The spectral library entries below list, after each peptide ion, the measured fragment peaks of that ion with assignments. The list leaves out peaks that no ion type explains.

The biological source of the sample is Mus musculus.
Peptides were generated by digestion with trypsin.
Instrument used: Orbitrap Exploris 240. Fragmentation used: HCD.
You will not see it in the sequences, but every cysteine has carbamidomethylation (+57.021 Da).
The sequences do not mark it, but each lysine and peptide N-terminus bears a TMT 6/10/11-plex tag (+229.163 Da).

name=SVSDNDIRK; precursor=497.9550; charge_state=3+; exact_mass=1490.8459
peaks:
230.170;83 whole tag
317.202;9 b1
323.234;100 y3 2+
376.275;50 y1
416.270;16 b2
437.769;19 y5 2+
515.350;14 y2-NH3
618.329;26 b4
732.373;6 b5
847.399;54 b6
Confidence: 99%